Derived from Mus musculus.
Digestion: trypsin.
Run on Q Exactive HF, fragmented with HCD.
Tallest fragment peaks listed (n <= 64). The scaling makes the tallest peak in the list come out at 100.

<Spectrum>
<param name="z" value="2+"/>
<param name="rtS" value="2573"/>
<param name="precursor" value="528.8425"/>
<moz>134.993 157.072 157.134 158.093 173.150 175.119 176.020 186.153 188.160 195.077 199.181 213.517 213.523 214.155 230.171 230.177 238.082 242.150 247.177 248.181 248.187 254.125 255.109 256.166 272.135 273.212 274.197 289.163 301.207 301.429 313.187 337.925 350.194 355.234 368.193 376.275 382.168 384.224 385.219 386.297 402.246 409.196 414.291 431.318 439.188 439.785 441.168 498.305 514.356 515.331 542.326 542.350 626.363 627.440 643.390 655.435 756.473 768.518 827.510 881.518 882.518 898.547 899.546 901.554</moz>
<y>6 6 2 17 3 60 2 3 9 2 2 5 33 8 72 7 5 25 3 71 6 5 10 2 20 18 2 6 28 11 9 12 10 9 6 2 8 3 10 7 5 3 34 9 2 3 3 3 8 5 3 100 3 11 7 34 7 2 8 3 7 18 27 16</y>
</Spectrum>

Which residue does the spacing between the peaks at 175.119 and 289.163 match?
Measured gap 114.044 versus residue mass 114.043: a match to asparagine (N).

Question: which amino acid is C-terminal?
R = arginine.

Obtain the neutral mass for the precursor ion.
It comes to 1055.670 Da, via (m/z − 1.00728) × 2.

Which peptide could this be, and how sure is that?
1. (+229.16)-AIQIINR (confidence 99%)

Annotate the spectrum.
b3 at 542.350 | tag ion at 230.171 | y1 at 175.119 | b2 at 414.291 | b4 at 655.435 | b1 at 301.207 | IQ internal at 242.150 | y2-17 at 272.135 | a1 at 273.212 | y1-17 at 158.093 | a4 at 627.440 | y3-17 at 385.219 | IQI internal at 355.234 | IQ-28 internal at 214.155 | a3 at 514.356 | y6 at 756.473 | y5 at 643.390 | a2 at 386.297 | y2 at 289.163 | y4 at 515.331 | y3 at 402.246 | y4-17 at 498.305 | y5-17 at 626.363 | b5 at 768.518

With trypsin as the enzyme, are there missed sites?
Zero.

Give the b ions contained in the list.
b1, b2, b3, b4 and b5.